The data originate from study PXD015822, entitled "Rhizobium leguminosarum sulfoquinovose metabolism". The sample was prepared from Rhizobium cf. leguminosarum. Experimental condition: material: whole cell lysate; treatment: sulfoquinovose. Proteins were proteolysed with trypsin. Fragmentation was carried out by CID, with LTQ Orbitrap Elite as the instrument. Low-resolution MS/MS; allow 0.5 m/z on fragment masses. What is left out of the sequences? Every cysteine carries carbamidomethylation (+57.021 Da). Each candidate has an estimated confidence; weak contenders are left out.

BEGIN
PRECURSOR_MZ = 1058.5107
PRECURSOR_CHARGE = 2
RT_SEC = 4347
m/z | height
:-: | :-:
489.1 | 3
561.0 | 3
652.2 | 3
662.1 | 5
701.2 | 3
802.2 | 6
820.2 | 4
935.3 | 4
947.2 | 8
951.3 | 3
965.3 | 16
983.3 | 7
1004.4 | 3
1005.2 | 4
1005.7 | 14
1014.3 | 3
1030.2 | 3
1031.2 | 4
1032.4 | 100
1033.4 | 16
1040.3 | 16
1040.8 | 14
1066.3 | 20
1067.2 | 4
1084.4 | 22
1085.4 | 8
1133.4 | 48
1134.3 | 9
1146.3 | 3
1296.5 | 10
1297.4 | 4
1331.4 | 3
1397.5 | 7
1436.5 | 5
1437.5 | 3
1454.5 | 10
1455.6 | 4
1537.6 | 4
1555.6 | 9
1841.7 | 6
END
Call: DVQFATGTYTPPADYTIQK
Est. probability: 99%
Monoisotopic mass: 2115.0161 Da; Intensity explained: 82%; Neutral mass: 2115.007 Da; Stretches of unproven order: D1-V2, Q3-A5, P12-D14, T16-I17, Q18-K19
Assignments:
489.1,y4
561.0,b5
652.2,y5
662.1,b6
701.2,b7-H2O
802.2,b8-H2O
820.2,b8
935.3,y8
951.3,y17++
965.3,b9-H2O
983.3,b9
1014.3,y9-H2O
1032.4,y9
1033.4,y9 13C
1066.3,b10-H2O
1067.2,b10-H2O 13C
1084.4,b10
1085.4,b10 13C
1133.4,y10
1134.3,y10 13C
1296.5,y11
1297.4,y11 13C
1331.4,b13-H2O
1397.5,y12
1454.5,y13
1455.6,y13 13C
1537.6,y14-H2O
1555.6,y14
1841.7,b17